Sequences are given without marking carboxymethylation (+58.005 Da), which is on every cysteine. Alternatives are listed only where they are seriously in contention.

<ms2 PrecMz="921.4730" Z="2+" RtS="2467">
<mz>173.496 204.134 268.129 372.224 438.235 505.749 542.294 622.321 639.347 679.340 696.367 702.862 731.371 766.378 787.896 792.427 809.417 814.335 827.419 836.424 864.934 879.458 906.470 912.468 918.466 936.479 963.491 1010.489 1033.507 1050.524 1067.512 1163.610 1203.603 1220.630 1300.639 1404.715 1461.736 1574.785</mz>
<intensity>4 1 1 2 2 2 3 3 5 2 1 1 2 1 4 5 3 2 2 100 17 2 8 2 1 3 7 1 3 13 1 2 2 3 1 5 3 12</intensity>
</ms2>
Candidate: IGPP[Oxidation]GPSGISGPP[Oxidation]GPP[Oxidation]GPAGK
Chance of being right: 0.75
Neutral mass: 1840.931 Da
Fragment assignments: 204.13 is y2; 372.22 is y4; 542.29 is y6; 639.35 is y7; 696.37 is y8; 809.42 is y9; 906.47 is y10; 963.49 is y11; 1050.52 is y12; 1163.61 is y13; 1220.63 is y14; 1404.72 is y16; 702.86 is y16++; 1461.74 is y17; 731.37 is y17++; 1574.79 is y18; 787.90 is y18++; 836.42 is y19++; 864.93 is y20++; 438.24 is b5; 622.32 is b7; 679.34 is b8; 792.43 is b9; 879.46 is b10; 936.48 is b11; 1203.60 is b14; 827.42 is y19-H2O++; 918.47 is b11-H2O; 912.47 is precursor-H2O++; 268.13 is int(GPP[Oxidation])

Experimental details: The sample was prepared from Sus scrofa. Experimental condition: material: vocal fold; treatment: decellularized. Proteolytic enzyme: trypsin. Run on Orbitrap Fusion.